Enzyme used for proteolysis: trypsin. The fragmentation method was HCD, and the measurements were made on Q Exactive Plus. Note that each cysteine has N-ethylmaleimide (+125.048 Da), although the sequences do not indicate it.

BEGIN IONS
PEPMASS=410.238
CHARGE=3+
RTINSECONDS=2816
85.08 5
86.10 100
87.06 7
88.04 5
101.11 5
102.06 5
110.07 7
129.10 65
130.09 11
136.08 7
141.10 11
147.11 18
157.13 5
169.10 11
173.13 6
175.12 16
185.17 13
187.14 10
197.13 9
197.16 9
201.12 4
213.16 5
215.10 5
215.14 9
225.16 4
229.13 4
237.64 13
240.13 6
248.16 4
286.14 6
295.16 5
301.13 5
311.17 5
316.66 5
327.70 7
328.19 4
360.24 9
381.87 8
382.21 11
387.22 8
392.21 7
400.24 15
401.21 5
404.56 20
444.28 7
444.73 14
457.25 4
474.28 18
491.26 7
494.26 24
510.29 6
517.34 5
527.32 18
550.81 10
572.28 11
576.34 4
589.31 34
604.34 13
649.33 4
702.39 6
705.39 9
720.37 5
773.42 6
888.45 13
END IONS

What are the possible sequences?
KLVDAIDNGKR
Confidence in the match: 99%

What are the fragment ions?
86.10 L/I immonium, 589.31 y5, 494.26 y9++, 404.56 parent-NH3+++, 474.28 y4, 527.32 b5, 175.12 y1, 444.73 y8++, 237.64 y4++, 888.45 y8, 185.17 LV-CO internal, 572.28 y5-NH3, 550.81 y10++, 360.24 y3, 387.22 y7++, 87.06 N immonium, 773.42 y7, 702.39 y6, 286.14 VDA internal, 510.29 b5-NH3, 88.04 D immonium, 213.16 LV internal, 101.11 a1, 295.16 y5++, 215.10 VD internal, 328.19 LVD internal, 229.13 y4-NH3++, 225.16 b2-NH3, 457.25 y4-NH3